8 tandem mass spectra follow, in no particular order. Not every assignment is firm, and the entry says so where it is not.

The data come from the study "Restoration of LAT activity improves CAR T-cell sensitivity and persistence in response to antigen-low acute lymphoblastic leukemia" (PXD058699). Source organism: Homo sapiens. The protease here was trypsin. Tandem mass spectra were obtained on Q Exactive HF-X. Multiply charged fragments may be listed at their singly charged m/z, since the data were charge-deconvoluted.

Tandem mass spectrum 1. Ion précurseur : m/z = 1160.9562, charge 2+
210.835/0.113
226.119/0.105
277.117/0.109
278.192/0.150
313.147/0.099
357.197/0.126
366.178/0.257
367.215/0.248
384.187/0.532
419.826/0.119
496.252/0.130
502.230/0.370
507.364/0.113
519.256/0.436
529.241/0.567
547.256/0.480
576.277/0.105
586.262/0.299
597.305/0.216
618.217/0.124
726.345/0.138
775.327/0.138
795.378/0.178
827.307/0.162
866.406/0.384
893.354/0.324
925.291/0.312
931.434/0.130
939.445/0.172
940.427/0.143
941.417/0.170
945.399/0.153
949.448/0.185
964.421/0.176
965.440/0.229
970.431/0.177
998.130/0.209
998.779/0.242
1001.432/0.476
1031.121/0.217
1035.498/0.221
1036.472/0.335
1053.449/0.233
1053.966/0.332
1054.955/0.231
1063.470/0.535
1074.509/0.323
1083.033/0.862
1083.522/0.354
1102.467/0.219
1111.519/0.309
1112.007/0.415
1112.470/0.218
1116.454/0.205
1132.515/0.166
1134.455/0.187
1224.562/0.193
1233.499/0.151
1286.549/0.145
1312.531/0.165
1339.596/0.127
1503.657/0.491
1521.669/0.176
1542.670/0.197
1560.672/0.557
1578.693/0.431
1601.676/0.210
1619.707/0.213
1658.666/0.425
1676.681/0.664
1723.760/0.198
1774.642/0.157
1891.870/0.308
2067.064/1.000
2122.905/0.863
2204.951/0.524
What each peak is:
226.119 → internal-GPA
313.147 → b4
366.178 → b5-H2O
367.215 → y3
384.187 → b5
496.252 → y4
519.256 → a6
529.241 → b6-H2O
547.256 → b6
586.262 → b7-H2O
597.305 → y5
726.345 → y6
795.378 → y7-H3PO4
866.406 → y8-H3PO4
893.354 → y7
1134.455 → y10-H3PO4
1233.499 → y11-H3PO4
1676.681 → y16-H3PO4
1774.642 → y16
Call: TGGPAYGPSSDVS(+79.97)TAS(+79.97)ETESEK(+4.03)
ID confidence: 70%
Not ruled out: TGGPAYGPSSDVST(+79.97)AS(+79.97)ETESEK(+4.03) [15%]; TGGPAYGPSS(+79.97)DVSTAS(+79.97)ETESEK(+4.03) [5%]; TGGPAYGPS(+79.97)SDVSTAS(+79.97)ETESEK(+4.03) [5%]
The fragments leave the site open.

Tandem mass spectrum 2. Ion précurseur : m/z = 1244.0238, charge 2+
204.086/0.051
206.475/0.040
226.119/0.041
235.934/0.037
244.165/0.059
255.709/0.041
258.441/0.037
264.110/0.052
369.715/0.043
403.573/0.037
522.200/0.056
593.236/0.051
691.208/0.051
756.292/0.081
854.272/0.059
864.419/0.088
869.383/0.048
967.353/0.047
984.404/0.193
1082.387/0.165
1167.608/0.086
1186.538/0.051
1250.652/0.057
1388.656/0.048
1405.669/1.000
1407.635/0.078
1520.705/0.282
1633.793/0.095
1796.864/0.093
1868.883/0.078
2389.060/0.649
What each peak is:
264.110 → b3-H3PO4
522.200 → b5-H3PO4
593.236 → b6-H3PO4
691.208 → b6
756.292 → b7-H3PO4
854.272 → b7
864.419 → y6
869.383 → b8-H3PO4
967.353 → b8
984.404 → b9-H3PO4
1082.387 → b9
1388.656 → y11-NH3
1405.669 → y11
1520.705 → y12
1633.793 → y13
1796.864 → y14
Call: HGS(+79.97)EEAYIDPIAMEYYNWGR(+6.02)
ID confidence: 90%

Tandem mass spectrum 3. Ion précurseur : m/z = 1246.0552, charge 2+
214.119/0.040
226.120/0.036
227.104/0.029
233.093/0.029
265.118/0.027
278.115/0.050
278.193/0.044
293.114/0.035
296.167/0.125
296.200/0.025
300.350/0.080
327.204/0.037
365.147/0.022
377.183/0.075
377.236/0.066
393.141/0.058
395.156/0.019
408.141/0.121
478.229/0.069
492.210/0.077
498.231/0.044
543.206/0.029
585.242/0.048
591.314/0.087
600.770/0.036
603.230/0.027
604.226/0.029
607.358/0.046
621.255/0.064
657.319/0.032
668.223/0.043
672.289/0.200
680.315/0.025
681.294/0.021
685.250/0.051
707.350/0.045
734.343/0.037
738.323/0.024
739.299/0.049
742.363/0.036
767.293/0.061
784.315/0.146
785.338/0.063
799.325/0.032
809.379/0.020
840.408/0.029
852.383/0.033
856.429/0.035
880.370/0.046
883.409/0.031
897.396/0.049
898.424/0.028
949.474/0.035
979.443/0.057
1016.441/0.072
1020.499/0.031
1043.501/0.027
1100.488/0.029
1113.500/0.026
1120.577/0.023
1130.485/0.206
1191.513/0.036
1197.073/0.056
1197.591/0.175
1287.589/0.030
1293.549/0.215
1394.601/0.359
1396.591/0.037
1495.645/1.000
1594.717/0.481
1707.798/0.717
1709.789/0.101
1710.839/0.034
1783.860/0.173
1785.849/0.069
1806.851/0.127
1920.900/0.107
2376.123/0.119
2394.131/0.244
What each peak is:
214.119 → internal-NV
265.118 → a2
278.115 → internal-YN
293.114 → b2
296.167 → y2
327.204 → internal-NVI
377.183 → internal-YNV
393.141 → internal-DYN
408.141 → b3
492.210 → internal-DYNV
498.231 → y4
668.223 → b5-NH3
672.289 → y6
685.250 → b5
767.293 → b6-NH3
784.315 → b6
880.370 → b7-NH3
897.396 → b7
979.443 → b8-NH3
1016.441 → y9
1130.485 → y10
1293.549 → y11
1394.601 → y12
1495.645 → y13
1594.717 → y14
1707.798 → y15
1806.851 → y16
1920.900 → y17
Call: YEDYNVIVTTYNC(+57.02)AISSSDDR(+6.02)
ID confidence: 99%

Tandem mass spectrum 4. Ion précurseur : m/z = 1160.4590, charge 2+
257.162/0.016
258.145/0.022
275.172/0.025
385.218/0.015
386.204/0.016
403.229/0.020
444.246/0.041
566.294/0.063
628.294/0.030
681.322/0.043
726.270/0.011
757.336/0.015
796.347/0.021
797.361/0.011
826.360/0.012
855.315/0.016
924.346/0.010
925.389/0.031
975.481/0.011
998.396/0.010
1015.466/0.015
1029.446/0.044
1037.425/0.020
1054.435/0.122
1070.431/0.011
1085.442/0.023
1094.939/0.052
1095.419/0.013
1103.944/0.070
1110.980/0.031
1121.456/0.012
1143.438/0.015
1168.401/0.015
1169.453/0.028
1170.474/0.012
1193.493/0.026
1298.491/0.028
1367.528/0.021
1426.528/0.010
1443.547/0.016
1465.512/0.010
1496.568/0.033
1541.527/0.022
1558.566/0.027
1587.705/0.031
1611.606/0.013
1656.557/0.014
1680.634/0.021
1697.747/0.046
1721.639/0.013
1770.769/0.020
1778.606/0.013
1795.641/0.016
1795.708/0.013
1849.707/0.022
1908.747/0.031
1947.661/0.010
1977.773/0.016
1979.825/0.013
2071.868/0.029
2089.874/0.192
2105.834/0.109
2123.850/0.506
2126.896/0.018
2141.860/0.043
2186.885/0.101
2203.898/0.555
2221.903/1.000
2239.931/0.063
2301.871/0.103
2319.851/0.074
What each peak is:
797.361 → b7
1029.446 → b9-H3PO4
1054.435 → y18-H3PO4++
1085.442 → b18-H2O++
1094.939 → y18-NH3++
1193.493 → y10
1587.705 → y13-H3PO4
1697.747 → b15-H3PO4
1795.708 → b15
1979.825 → y17-H3PO4
2089.874 → b18-H3PO4
Call: NQGGYDR(+6.02)YS(+79.97)GGNYR(+6.02)DNYDN
ID confidence: 90%

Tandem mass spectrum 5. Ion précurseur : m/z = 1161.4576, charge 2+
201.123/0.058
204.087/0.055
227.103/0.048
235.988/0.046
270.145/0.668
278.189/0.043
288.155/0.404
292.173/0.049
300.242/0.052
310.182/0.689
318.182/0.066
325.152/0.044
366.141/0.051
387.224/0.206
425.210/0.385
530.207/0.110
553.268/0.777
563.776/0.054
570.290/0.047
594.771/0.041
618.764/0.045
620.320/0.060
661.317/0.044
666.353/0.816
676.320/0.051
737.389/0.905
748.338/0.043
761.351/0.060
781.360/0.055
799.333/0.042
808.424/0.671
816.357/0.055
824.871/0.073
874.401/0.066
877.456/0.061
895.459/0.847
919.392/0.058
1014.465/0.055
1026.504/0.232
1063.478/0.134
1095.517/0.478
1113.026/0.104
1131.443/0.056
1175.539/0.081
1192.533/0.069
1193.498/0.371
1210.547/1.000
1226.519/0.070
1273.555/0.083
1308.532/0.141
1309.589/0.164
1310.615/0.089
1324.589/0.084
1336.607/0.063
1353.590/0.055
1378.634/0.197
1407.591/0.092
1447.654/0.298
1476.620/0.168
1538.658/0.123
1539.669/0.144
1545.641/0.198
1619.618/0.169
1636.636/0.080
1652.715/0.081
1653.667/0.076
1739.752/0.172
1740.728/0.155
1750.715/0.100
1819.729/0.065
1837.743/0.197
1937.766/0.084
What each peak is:
201.123 → internal-SI
270.145 → b3-H2O
288.155 → b3
292.173 → y2-H2O
310.182 → y2
387.224 → b4
425.210 → y3
553.268 → y4
570.290 → b6-H2O
666.353 → y5
737.389 → y6
748.338 → b7
808.424 → y7
877.456 → y8-H2O
895.459 → y8
1026.504 → y9
1095.517 → y10-H3PO4
1193.498 → y10
1210.547 → y11-H3PO4
1308.532 → y11
1407.591 → y12
1476.620 → y13-H3PO4
1636.636 → y14-H3PO4
Call: SSIVSNC(+57.02)S(+79.97)VDS(+79.97)MSAALQDER(+6.02)
ID confidence: 98%

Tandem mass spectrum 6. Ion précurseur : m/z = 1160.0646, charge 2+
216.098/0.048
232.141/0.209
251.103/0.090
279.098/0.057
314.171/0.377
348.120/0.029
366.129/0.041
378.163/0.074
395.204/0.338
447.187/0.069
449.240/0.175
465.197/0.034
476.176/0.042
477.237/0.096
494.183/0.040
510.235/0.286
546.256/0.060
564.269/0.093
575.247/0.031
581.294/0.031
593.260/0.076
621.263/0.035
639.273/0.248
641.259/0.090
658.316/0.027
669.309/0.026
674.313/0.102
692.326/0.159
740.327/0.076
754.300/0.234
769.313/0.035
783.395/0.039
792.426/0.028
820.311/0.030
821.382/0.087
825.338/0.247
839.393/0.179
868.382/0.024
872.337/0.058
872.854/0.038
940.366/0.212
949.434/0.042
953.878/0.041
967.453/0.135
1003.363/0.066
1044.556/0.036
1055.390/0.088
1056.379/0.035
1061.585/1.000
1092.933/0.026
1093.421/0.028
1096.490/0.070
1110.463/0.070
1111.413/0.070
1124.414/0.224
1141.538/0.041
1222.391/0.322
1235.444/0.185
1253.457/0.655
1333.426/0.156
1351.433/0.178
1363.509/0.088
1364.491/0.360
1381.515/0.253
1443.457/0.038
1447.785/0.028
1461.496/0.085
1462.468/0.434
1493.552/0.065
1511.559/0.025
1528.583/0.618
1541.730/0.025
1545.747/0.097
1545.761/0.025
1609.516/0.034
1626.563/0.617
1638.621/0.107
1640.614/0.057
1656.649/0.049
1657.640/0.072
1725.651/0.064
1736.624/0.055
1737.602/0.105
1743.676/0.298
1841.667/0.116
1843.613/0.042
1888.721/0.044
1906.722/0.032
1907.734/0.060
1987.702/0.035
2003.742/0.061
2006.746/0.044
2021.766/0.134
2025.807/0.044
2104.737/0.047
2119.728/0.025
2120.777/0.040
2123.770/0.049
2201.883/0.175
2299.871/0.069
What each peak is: no ion series assigned
Call: no reliable match

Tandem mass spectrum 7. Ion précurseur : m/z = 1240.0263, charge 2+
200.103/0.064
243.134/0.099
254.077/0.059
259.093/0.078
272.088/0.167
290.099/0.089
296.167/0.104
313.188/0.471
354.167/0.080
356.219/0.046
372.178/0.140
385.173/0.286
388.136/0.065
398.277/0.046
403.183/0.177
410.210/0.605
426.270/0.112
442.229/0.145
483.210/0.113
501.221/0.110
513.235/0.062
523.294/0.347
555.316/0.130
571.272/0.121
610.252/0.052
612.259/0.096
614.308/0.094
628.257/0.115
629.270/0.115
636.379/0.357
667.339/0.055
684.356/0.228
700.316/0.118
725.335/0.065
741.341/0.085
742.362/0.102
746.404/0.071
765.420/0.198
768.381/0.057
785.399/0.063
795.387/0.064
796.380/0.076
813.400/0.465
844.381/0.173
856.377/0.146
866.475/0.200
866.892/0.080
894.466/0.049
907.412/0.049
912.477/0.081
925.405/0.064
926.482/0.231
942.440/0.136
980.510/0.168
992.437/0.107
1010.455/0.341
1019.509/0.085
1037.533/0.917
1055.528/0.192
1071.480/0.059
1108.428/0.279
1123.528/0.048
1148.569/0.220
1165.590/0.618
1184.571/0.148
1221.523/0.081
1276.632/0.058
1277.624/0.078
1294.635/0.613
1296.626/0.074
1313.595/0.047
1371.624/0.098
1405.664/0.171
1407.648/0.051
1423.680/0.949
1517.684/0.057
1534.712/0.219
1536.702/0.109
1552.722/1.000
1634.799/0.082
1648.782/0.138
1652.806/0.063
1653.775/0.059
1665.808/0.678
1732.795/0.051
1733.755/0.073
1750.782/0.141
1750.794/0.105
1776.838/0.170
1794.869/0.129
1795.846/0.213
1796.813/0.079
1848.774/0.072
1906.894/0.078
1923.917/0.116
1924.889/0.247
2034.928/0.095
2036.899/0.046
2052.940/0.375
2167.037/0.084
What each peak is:
272.088 → b3-H2O
290.099 → b3
385.173 → b4-H2O
403.183 → b4
746.404 → y7-H3PO4
844.381 → y7
1010.455 → y9-H3PO4
1108.428 → y9
1123.528 → y10-H3PO4
1221.523 → y10
1371.624 → b13
1750.782 → y16-H3PO4
1848.774 → y16
Call: DSSIIDPGTEQDLPS(+79.97)PENSS(+79.97)VK(+4.03)
ID confidence: 50%
Not ruled out: DSSIIDPGTEQDLPS(+79.97)PENS(+79.97)SVK(+4.03) [40%]
The fragments leave the site open.

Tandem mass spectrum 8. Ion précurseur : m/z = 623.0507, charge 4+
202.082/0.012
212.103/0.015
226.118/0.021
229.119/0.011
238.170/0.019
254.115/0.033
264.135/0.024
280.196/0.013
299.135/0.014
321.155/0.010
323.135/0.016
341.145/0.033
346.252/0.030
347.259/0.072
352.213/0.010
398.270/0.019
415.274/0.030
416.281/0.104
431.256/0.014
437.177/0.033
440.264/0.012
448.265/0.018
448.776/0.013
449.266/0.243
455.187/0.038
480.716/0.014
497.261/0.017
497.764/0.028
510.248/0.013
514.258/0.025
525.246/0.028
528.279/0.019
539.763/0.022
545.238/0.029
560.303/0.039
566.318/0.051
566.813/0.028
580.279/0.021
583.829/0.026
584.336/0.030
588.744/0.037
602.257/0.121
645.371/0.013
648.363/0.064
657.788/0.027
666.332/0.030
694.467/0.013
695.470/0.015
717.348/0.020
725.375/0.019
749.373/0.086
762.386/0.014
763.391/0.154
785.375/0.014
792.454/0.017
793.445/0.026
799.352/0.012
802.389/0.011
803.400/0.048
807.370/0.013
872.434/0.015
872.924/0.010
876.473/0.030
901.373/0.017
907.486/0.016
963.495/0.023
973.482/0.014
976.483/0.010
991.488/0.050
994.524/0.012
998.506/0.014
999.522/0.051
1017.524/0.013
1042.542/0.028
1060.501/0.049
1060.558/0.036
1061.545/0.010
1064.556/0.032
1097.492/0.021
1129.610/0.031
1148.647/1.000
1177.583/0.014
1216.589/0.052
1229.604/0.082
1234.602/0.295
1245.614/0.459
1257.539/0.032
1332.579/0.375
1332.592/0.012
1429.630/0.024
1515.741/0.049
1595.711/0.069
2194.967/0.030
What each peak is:
238.170 → y2
299.135 → internal-PNS
352.213 → y3
431.256 → y4-H2O
449.266 → y4
480.716 → b7++
539.763 → b9-H3PO4++
545.238 → b8++
560.303 → y5-NH3
588.744 → b9++
648.363 → y6
657.788 → b11-H2O++
666.332 → b12-H3PO4++
725.375 → b6-H3PO4
763.391 → y7
807.370 → b14++
872.434 → b16-H3PO4++
876.473 → y8
963.495 → y9
991.488 → b8-H3PO4
1042.542 → y10-H2O
1060.501 → b19-H2O++
1060.558 → y10
1177.583 → b10-H3PO4
1234.602 → b11-H3PO4
1257.539 → b10-H2O
1332.579 → b11
1429.630 → b12
1515.741 → b14-H3PO4
1595.711 → b14-H2O
Call: R(+6.02)QLS(+79.97)HDHESVGPPSLDAQPNSK(+4.03)
ID confidence: 98%